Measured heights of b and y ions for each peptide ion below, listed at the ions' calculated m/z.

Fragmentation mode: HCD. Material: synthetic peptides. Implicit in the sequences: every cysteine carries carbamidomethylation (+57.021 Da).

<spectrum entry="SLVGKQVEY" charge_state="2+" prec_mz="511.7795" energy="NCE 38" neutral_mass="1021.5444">
<mz_values>182.0812 201.1234 300.1918 307.1870 311.1237 357.2133 410.1922 485.3082 538.2507 613.3668 666.3457 712.4352 723.3672 822.4356 841.4778</mz_values>
<intensity_values>72 100 8 2 4 3 1 5 4 26 6 8 18 10 2</intensity_values>
<label>"y1" "b2" "b3" "b6²⁺" "y2" "b4" "y3" "b5" "y4" "b6" "y5" "b7" "y6" "y7" "b8"</label>
</spectrum>

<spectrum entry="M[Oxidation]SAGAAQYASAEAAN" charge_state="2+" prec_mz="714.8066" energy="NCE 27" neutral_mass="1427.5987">
<mz_values>133.0608 204.0979 235.0747 275.1350 306.1118 404.1776 505.2075 633.2661 796.3294 867.3665 954.3986 1025.4357 1154.4783 1225.5154</mz_values>
<intensity_values>63 42 20 17 18 18 36 100 58 90 50 56 48 28</intensity_values>
<label>"y1" "y2" "b2" "y3" "b3" "y4" "b6" "b7" "b8" "b9" "b10" "b11" "b12" "b13"</label>
</spectrum>

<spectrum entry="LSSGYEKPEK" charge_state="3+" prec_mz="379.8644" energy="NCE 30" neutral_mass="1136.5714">
<mz_values>147.1128 201.1234 251.1552 276.1554 373.2082 397.2082 425.7189 469.2349 501.3031 512.7509 630.3457 793.4091 850.4305 937.4625</mz_values>
<intensity_values>28 19 5 11 100 28 66 78 42 67 51 24 77 10</intensity_values>
<label>"y1" "b2" "y4²⁺" "y2" "y3" "y6²⁺" "y7²⁺" "y8²⁺" "y4" "y9²⁺" "y5" "y6" "y7" "y8"</label>
</spectrum>

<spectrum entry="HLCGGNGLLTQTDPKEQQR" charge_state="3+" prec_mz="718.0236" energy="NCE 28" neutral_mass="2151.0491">
<mz_values>175.1190 251.1503 393.2169 512.2557 560.2787 565.2834 615.8073 785.4265 809.3723 861.4174 871.4450 900.4534 922.4564 951.4603 1001.5010 1008.0024 1023.5040 1151.5626 1230.6073 1343.6914 1367.6372</mz_values>
<intensity_values>16 63 100 11 11 11 18 78 39 11 23 13 20 94 17 26 17 11 27 12 32</intensity_values>
<label>"y1" "b2" "y6²⁺" "b10²⁺" "y4" "y9²⁺" "y10²⁺" "y6" "b8" "b16²⁺" "y16²⁺" "y7" "b9" "y17²⁺" "y8" "y18²⁺" "b10" "b11" "y10" "y11" "b13"</label>
</spectrum>

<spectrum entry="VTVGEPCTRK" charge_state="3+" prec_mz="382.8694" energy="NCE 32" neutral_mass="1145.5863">
<mz_values>147.1128 201.1234 282.6497 303.2139 331.1761 395.6974 404.2616 424.2082 473.7424 524.2662 564.2922 661.3450 790.3876 847.4091 946.4775</mz_values>
<intensity_values>1 29 1 2 66 1 8 11 10 3 15 100 5 65 1</intensity_values>
<label>"y1" "b2" "y4²⁺" "y2" "y5²⁺" "y6²⁺" "y3" "y7²⁺" "y8²⁺" "y9²⁺" "y4" "y5" "y6" "y7" "y8"</label>
</spectrum>

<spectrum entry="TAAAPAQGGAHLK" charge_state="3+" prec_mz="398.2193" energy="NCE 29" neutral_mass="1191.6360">
<mz_values>147.1128 173.0921 244.1292 260.1969 291.6715 315.1663 355.7008 412.2191 439.7458 475.2643 582.3358 710.3944 781.4315 878.4843</mz_values>
<intensity_values>15 23 14 6 5 14 6 14 100 20 37 10 12 12</intensity_values>
<label>"y1" "b2" "b3" "y2" "y6²⁺" "b4" "y7²⁺" "b5" "y9²⁺" "y10²⁺" "y6" "y7" "y8" "y9"</label>
</spectrum>